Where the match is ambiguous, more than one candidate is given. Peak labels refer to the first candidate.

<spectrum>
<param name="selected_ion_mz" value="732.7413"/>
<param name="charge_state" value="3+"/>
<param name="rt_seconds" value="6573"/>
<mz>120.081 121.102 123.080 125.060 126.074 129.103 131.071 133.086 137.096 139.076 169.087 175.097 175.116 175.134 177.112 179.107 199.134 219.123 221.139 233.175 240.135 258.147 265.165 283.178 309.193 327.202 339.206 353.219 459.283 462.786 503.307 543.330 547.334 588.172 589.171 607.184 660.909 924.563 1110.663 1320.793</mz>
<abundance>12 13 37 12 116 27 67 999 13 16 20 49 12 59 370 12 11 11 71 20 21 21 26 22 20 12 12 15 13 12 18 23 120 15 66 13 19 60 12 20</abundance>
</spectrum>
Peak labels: 175.116 y1 +R, 543.330 y5, 924.563 y9, 462.786 y9++, 1110.663 y11 +SV, 1320.793 y13 +PI, 660.909 y13++, 258.147 b3 +GVT, 327.202 y6-H2O++, 503.307 y10-H2O++, 240.135 b3-H2O, 339.206 b4-H2O, 129.103 a2
Proposed sequence: GVTVIDM(ox)GSPISVPVGKPTLGR
Confidence: high, 85%
Mods: oxidation on M7; Molecular formula: C96H166N26O30S; Calculated mass: 2195.1984 Da; Precursor mass error: +1.7 ppm; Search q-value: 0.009; Protein: ATP synthase subunit beta (atpB, A0A6B7ILI1); Protein positions: 77-98; Order not shown by the fragments: G1-T3, V4-S9, P10-I11, S12-V13, P14-K17, P18-G21

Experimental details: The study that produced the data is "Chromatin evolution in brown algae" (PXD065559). The study surveys histone post-translational modifications across brown algae and an outgroup to trace chromatin evolution. Histones from fertile gametophytes of several species were profiled by mass spectrometry to identify modifications, alongside ChIP-seq and RNA-seq. Conditions of this sample: organism: Undaria pinnatifida; medium: Provasoli enriched seawater; extract: acid-extracted histones, in-gel trypsin digest; method: Orbitrap Astral, data-dependent acquisition. Proteins were subjected to digestion with trypsin. Which fragmentation method? HCD.